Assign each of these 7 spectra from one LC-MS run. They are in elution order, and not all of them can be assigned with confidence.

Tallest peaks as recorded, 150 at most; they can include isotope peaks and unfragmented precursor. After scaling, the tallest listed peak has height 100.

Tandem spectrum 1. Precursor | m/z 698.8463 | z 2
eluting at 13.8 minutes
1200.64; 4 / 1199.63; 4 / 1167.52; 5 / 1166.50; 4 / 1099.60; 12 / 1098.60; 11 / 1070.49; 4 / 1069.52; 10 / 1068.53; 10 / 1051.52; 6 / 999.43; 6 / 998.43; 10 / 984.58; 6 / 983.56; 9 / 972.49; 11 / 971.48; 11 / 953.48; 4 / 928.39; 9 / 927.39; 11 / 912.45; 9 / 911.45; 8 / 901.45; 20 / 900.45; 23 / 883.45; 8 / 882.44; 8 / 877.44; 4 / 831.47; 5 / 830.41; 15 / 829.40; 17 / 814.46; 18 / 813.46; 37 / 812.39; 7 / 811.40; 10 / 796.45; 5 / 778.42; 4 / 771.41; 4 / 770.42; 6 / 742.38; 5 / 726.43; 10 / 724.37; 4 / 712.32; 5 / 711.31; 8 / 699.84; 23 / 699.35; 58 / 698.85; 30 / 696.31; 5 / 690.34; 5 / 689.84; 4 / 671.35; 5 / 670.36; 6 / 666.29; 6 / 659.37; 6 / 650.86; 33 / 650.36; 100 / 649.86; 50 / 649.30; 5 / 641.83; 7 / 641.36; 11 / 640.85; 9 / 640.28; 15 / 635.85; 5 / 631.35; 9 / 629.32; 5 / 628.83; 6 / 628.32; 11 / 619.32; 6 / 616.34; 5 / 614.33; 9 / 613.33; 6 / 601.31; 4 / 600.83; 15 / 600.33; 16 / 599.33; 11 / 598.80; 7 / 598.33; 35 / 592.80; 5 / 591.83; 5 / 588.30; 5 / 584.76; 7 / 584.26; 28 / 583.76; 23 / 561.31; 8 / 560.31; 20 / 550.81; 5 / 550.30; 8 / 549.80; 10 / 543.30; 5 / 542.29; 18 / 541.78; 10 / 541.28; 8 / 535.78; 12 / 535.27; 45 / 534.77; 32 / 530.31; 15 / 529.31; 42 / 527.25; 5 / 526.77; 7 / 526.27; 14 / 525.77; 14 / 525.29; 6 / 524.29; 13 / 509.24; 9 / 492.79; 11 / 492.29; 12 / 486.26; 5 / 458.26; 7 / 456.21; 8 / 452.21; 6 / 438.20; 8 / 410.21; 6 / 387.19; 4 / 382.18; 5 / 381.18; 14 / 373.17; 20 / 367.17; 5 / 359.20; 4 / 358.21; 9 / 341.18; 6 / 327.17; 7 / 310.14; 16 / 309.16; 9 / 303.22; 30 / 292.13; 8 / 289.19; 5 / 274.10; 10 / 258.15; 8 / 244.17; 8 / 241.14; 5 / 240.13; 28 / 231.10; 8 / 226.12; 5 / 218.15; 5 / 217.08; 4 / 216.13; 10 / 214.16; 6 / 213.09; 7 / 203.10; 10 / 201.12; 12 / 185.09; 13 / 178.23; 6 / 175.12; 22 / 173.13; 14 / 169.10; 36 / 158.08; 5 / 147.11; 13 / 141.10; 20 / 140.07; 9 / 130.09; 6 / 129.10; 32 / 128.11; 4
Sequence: VTDGISKS(ph)PEKR
Estimated confidence: secure, 99%
Next best: none
PTMs: phosphorylation on S8; Chemical formula: C55H98N17O23P; Monoisotopic mass: 1395.6759 Da; Bond coverage: 9 of 11
Assignments: y1 = 175.12, y2 = 303.22, y4 = 529.31, y5 = 696.31, y7 = 911.45, y7 2+ = 456.21, y9 2+ = 541.28, y10 2+ = 598.80, y11 2+ = 649.30, b2 = 201.12, b4 = 373.17, b5 = 486.26, y5-H3PO4 = 598.33, y6-H3PO4 = 726.43, y7-H3PO4 = 813.46, y9-H3PO4 = 983.56, y9-H3PO4 2+ = 492.29, y10-H3PO4 = 1098.60, y10-H3PO4 2+ = 549.80, y11-H3PO4 = 1199.63, y11-H3PO4 2+ = 600.33, b8-H3PO4 = 770.42, a2 = 173.13, a5 = 458.26, precursor-H3PO4 2+ = 649.86, precursor-H2O 2+ = 689.84, precursor-NH3 2+ = 690.34, precursor 2+ = 698.85, int GIS-H2O = 240.13, int GIS = 258.15, int TDG = 274.10, int TDGI = 387.19, int GIS-H2O iso1 = 241.14, y9-H3PO4 2+ iso1 = 492.79, y4 iso1 = 530.31, y9 2+ iso1 = 541.78, y10-H3PO4 2+ iso1 = 550.30, y10-H3PO4 2+ iso2 = 550.81, y5-H3PO4 iso1 = 599.33, y11-H3PO4 2+ iso1 = 600.83, y7-H3PO4 iso1 = 814.46, y7 iso1 = 912.45, y10-H3PO4 iso1 = 1099.60, y11-H3PO4 iso1 = 1200.64

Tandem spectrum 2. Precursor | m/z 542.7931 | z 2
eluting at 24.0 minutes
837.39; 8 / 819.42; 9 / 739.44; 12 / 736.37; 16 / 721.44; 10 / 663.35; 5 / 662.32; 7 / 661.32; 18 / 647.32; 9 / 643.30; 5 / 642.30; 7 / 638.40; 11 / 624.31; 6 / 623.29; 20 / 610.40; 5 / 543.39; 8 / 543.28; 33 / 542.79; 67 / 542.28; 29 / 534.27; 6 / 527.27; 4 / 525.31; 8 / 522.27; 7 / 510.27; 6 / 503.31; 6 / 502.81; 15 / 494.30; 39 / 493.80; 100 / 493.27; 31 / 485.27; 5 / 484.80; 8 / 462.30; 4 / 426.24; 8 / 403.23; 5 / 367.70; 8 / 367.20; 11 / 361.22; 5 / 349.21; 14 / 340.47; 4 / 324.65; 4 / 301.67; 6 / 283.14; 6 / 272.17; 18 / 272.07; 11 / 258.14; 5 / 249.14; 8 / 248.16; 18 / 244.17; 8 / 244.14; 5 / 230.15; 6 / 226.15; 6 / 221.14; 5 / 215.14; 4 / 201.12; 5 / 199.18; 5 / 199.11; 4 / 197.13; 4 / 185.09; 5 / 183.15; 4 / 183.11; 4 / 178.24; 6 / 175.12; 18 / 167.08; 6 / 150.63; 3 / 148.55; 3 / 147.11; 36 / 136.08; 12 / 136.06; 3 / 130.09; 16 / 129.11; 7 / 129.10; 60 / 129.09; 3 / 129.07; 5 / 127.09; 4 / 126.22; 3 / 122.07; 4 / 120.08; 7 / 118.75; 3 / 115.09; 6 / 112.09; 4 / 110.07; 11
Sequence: RSS(ph)LVITTK
Estimated confidence: probable, 85%
Next best: RS(ph)SLVITTK (outside chance, 10%)
The site of the modification is ambiguous.
PTMs: phosphorylation on S3; Chemical formula: C43H82N13O17P; Monoisotopic mass: 1083.5689 Da; Bond coverage: 5 of 8
Assignments under the best match: y1 = 147.11, y2 = 248.16, y3 = 349.21, y4 = 462.30, b2 = 244.14, b5 = 623.29, b6 = 736.37, y1-H2O = 129.10, y1-NH3 = 130.09, y2-H2O = 230.15, b4-H3PO4 = 426.24, b5-H3PO4 = 525.31, b6-H3PO4 = 638.40, b7-H3PO4 = 739.44, b7-H2O = 819.42, a1 = 129.11, precursor-H3PO4 2+ = 493.80, precursor-NH3 2+ = 534.27, precursor 2+ = 542.79, int IT-H2O = 197.13, int IT = 215.14, immonium R-NH3 = 112.09, precursor-H3PO4 2+ iso1 = 494.30

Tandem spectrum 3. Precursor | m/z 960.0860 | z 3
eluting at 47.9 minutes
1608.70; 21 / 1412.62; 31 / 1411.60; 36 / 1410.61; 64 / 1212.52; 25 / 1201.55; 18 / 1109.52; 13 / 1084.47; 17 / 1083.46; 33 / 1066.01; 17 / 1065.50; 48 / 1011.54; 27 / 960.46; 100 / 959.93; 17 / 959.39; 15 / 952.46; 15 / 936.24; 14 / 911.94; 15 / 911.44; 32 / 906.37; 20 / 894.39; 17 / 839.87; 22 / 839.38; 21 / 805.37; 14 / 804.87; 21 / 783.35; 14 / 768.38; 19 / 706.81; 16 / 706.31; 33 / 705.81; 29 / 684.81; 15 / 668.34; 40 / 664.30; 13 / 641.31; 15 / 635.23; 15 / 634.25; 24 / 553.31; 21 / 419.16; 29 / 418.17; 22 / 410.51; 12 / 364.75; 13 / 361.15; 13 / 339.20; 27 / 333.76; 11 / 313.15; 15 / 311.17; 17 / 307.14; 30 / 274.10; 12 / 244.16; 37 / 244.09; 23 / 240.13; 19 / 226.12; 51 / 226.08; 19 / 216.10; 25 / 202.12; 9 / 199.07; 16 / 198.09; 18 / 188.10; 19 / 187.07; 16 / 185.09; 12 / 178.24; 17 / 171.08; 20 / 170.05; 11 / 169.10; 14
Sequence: QSYGESPQLLS(ph)PTPTEGDQDDRSYK
Estimated confidence: probable, 90%
Next best: none
PTMs: phosphorylation on S11; Chemical formula: C118H181N32O50P; Monoisotopic mass: 2877.2342 Da; Bond coverage: 8 of 24
Assignments: y4 = 553.31, y5 = 668.34, y6 = 783.35, y9 = 1083.46, y10 = 1212.52, y12 = 1410.61, y12 2+ = 705.81, y14 = 1608.70, y14 2+ = 804.87, b2 = 216.10, y7-NH3 = 894.39, y15-H3PO4 2+ = 839.38, y17-H3PO4 2+ = 952.46, y22-H3PO4 2+ = 1201.55, b2-H2O = 198.09, b2-NH3 = 199.07, b3-H2O = 361.15, b4-H2O = 418.17, b4-NH3 = 419.16, b6-H2O = 634.25, b6-NH3 = 635.23, a2 = 188.10, int SP = 185.09, int GE = 187.07, int PQ = 226.12, int DQ = 244.09, int GES = 274.10, int SPQ = 313.15, int PQL = 339.20, y12 2+ iso1 = 706.31, y12 2+ iso2 = 706.81, y14 2+ iso1 = 805.37, y9 iso1 = 1084.47, y12 iso1 = 1411.60

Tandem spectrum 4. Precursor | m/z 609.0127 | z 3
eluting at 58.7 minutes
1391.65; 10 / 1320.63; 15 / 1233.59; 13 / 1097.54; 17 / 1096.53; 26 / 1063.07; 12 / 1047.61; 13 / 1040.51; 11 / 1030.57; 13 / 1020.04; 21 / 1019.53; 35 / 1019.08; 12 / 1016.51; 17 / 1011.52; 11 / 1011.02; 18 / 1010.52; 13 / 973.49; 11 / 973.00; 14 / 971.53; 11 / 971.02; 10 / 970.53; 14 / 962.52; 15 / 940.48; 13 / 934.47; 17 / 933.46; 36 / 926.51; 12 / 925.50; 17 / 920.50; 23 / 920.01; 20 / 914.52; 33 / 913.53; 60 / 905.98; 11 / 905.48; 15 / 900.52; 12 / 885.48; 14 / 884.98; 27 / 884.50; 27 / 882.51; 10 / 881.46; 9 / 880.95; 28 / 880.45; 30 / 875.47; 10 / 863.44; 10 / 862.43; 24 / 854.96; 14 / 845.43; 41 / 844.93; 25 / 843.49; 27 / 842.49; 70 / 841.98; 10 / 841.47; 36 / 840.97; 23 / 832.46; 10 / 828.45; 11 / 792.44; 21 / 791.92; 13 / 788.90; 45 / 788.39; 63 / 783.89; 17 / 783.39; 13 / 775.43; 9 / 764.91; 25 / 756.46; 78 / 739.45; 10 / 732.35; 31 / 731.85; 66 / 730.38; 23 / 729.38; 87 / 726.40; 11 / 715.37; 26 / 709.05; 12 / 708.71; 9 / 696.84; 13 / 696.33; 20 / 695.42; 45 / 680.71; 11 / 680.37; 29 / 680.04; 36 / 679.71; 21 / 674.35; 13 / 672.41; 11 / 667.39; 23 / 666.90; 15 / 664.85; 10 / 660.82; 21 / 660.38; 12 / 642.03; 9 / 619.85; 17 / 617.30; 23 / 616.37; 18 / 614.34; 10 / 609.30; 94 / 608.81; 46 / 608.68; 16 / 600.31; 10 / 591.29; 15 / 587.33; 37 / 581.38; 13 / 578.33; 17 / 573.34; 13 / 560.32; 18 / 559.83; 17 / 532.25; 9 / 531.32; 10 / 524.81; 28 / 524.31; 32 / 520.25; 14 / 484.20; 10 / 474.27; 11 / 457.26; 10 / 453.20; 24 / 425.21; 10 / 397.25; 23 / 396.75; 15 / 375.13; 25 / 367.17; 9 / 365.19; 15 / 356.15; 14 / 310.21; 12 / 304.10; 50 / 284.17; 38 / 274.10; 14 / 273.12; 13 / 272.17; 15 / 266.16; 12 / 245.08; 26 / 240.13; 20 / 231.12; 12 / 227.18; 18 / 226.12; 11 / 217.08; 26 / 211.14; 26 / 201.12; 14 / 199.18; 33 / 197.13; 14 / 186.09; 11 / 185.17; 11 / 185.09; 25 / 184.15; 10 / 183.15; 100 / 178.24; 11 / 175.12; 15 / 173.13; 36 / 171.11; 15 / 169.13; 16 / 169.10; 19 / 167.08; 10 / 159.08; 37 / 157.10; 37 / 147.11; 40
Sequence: VLMKDIVTPVPQEEVK
Estimated confidence: probable, 90%
Next best: none
PTMs: none; Chemical formula: C82H141N19O25S; Monoisotopic mass: 1824.0067 Da; Bond coverage: 5 of 15
Assignments: y1 = 147.11, y6 = 729.38, y6 2+ = 365.19, y7 = 828.45, y8 = 925.50, y11 2+ = 619.85, b8 = 900.52, y15-NH3 2+ = 854.96, b8-H2O = 882.51, a2 = 185.17, y6 iso1 = 730.38, y8 iso1 = 926.51
Further peaks fit a co-eluting peptide: DGMAFNALIHK [z=2] - y2 = 284.17, b3 = 304.10, b4 = 375.13, y3 = 397.25, y5 = 581.38, y6 = 695.42, y7 = 842.49, y8 = 913.53

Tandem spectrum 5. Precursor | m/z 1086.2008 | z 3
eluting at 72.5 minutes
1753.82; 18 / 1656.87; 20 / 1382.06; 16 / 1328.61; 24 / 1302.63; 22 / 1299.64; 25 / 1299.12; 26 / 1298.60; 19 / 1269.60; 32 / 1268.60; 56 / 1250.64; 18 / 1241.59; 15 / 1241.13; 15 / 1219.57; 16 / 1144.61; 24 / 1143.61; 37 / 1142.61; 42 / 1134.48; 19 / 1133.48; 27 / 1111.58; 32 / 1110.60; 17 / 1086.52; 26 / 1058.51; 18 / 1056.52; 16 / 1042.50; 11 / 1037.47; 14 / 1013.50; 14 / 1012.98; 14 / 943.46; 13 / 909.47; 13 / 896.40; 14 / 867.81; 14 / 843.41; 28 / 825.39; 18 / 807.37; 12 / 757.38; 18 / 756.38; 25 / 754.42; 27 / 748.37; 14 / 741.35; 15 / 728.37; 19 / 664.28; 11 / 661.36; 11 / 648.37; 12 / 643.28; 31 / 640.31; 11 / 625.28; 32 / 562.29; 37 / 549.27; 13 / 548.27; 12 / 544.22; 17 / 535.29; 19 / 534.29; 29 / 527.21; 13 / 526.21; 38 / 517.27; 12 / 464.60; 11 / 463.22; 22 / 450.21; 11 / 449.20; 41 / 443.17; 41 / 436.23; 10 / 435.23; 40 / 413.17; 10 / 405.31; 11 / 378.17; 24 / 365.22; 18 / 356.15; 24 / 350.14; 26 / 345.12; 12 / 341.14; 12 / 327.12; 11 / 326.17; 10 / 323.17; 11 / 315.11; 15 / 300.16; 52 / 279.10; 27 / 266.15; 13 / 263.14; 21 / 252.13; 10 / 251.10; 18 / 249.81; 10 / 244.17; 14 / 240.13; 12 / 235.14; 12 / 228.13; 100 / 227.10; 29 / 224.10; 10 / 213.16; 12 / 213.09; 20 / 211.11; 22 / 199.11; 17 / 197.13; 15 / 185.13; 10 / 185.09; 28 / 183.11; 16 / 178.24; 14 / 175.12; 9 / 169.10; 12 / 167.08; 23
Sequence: LADYVVPGC(cam)QTVLSPTASEPDTTLTKTS(ph)PK
Estimated confidence: favoured, 80%
Next best: LADYVVPGC(cam)QTVLSPTASEPDTTLTKT(ph)SPK (outside chance, 10%)
The site of the modification is ambiguous.
Assignments under the best match: y2 = 244.17, y5 = 640.31, y6 = 741.35, y9 = 1056.52, y11 = 1268.60, y16 = 1753.82, y24 2+ = 1298.60, b2 = 185.13, b3 = 300.16, b4 = 463.22, b5 = 562.29, b6 = 661.36, y23-NH3 2+ = 1241.59, a4 = 435.23, a5 = 534.29, a4 iso1 = 436.23, a5 iso1 = 535.29, y11 iso1 = 1269.60, y24 2+ iso1 = 1299.12

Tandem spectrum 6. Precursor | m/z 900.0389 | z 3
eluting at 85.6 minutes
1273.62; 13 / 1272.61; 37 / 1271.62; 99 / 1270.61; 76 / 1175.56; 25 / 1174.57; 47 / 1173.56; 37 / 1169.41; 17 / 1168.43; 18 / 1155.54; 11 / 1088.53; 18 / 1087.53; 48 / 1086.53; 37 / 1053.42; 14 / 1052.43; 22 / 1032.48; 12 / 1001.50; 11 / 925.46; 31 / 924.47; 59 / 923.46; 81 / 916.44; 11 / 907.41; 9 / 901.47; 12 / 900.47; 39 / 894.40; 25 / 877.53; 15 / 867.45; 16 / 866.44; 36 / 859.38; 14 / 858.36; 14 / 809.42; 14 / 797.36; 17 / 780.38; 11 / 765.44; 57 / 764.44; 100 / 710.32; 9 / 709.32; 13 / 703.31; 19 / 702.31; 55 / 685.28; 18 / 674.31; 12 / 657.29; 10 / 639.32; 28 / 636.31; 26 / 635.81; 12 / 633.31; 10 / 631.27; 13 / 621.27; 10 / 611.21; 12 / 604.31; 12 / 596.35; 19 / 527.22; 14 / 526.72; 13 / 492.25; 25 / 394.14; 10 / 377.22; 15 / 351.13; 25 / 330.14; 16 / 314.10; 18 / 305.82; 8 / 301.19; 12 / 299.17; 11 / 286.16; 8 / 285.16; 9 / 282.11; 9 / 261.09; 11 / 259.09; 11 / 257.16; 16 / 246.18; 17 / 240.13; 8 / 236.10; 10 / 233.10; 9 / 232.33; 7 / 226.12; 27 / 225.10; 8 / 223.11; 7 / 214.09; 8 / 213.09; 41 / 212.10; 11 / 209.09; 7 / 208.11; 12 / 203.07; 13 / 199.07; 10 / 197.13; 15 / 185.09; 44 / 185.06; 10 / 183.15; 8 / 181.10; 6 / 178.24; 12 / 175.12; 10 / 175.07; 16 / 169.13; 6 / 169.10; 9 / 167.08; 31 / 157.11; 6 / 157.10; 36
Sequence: DSENKGASS(ph)PDMEPSYGGGLFDMVK
Estimated confidence: uncertain, 60%
Next best: DSENKGAS(ph)SPDMEPSYGGGLFDMVK (outside chance, 35%)
The site of the modification is ambiguous.
Assignments under the best match: y2 = 246.18, y3 = 377.22, y4 = 492.25, y5 = 639.32, y7 = 809.42, y8 = 866.44, y9 = 923.46, y10 = 1086.53, y11 = 1173.56, y12 = 1270.61, y12 2+ = 635.81, b2 = 203.07, b6 = 631.27, b7 = 702.31, b11 = 1168.43, y11-H2O = 1155.54, b2-H2O = 185.06, b3-H2O = 314.10, b7-NH3 = 685.28, b9-H3PO4 = 858.36, a2 = 175.07, a7 = 674.31, int KGA = 257.16, int GGGL = 285.16, int FDM = 394.14, b7 iso1 = 703.31, y8 iso1 = 867.45, y9 iso1 = 924.47, y9 iso2 = 925.46, y10 iso1 = 1087.53, y10 iso2 = 1088.53, y11 iso1 = 1174.57, y12 iso1 = 1271.62

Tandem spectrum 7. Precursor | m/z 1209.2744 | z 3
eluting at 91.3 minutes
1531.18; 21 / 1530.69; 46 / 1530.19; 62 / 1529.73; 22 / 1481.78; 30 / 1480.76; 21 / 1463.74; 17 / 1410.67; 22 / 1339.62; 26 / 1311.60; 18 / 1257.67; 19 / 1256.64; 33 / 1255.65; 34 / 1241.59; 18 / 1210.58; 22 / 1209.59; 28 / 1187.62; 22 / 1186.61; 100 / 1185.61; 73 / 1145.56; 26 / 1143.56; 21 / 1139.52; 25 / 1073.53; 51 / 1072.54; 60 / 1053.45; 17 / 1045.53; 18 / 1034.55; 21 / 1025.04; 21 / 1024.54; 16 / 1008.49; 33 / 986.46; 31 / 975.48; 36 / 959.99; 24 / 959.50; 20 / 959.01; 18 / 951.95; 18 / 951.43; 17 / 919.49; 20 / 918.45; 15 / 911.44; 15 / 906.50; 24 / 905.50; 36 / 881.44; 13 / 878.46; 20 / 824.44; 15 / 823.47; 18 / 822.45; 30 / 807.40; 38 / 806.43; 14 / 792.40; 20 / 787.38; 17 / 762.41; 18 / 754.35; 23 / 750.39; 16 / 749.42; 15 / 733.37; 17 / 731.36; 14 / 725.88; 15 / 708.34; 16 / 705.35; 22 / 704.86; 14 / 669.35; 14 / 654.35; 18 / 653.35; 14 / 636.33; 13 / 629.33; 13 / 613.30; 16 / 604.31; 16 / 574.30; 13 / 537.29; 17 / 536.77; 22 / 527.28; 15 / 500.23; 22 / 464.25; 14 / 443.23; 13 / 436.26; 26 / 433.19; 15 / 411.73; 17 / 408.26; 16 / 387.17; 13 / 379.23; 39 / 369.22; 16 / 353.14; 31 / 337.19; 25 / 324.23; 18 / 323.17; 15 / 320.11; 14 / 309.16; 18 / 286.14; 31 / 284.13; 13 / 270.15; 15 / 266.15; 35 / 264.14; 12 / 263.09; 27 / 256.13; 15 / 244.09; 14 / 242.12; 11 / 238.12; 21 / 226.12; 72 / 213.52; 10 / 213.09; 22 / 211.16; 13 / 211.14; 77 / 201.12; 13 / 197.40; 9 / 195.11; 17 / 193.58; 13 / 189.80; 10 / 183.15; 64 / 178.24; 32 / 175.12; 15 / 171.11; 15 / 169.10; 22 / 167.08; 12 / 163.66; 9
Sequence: LPPAPC(cam)IRPGGS(ph)PPAAPASASLPQPILSNQGILGDE
Estimated confidence: probable, 85%
Next best: none
PTMs: carbamidomethylation on C6 and phosphorylation on S12; Chemical formula: C156H254N43O52PS; Monoisotopic mass: 3624.8011 Da; Bond coverage: 9 of 35
Assignments: y2 = 263.09, y3 = 320.11, y4 = 433.19, y7 = 731.36, y12 = 1255.65, y14 = 1480.76, b2 = 211.14, b4 = 379.23, b8 = 905.50, y14-NH3 = 1463.74, b12-H3PO4 = 1185.61, b15-H3PO4 2+ = 725.88, b22-H3PO4 2+ = 1024.54, a2 = 183.15, int PAS-H2O = 238.12, int PAS = 256.13, int PPA = 266.15, int LGD = 286.14, int PQP = 323.17, int PIL = 324.23, int PPAA = 337.19, int LPQP = 436.26, int LSNQ = 443.23, int PC(cam)IR = 527.28, b8 iso1 = 906.50, b22-H3PO4 2+ iso1 = 1025.04, b12-H3PO4 iso1 = 1186.61, b12-H3PO4 iso2 = 1187.62, y12 iso1 = 1256.64

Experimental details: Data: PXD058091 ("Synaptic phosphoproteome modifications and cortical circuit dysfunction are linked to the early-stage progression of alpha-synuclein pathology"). Sample source (organism): Mus musculus. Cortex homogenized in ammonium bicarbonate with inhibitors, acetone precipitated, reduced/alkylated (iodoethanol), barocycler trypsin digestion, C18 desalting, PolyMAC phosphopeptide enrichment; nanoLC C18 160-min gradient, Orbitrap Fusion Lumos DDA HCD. Sample conditions: strain: C57; material: sensorimotor cortex homogenate; treatment: monomeric alpha-synuclein (control); time: 3 months post-injection; extract: phosphopeptide enrichment (PolyMAC). The proteins had been digested by trypsin. The instrument was Orbitrap Fusion Lumos, and the fragmentation method was HCD.